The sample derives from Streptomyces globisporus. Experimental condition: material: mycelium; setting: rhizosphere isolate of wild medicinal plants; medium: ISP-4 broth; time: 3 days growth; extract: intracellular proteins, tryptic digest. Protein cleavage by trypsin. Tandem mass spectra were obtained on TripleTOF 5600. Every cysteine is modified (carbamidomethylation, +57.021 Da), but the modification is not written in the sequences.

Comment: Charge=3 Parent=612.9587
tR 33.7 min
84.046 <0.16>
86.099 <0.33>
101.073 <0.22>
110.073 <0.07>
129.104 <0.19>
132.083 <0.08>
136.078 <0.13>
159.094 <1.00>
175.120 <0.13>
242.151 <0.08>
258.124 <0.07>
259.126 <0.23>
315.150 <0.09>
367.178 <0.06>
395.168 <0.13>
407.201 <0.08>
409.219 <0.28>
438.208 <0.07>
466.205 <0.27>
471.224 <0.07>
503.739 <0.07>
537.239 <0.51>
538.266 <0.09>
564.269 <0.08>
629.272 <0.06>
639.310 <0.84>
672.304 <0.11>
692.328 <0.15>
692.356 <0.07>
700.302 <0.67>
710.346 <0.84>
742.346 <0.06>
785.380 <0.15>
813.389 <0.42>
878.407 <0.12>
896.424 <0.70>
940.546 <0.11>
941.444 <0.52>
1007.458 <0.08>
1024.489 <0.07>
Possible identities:
1. AADHAAYLQWATESFR (0.99)
Modified residues: none
Chemical formula: C83H117N23O25
Theoretical neutral mass: 1835.8591 Da
Bonds covered: 11 of 15
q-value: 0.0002
Protein: 5-methyltetrahydropteroyltriglutamate--homocysteine methyltransferase (metE, A0ABN8VG45)
Protein positions: 626-641
Species: Streptomyces globisporus
Order not fixed by the main ion series: A1-H4, S14-F15
Fragment annotation:
ion	m/z
immonium L/I	86.10
immonium H	110.07
immonium Y	136.08
immonium W	159.09
y1	175.12
int(LQ)	242.15
int(WA)	258.12
b4	395.17
b8++	407.20
y3	409.22
a5	438.21
b5	466.21
b9++	471.22
y8-H2O++	503.74
b6	537.24
y4	538.27
b10++	564.27
y5	639.31
y6-H2O	692.33
b7	700.30
y6	710.35
b8	813.39
y7-H2O	878.41
y7	896.42
b9	941.44
y8-NH3	1007.46
y8	1024.49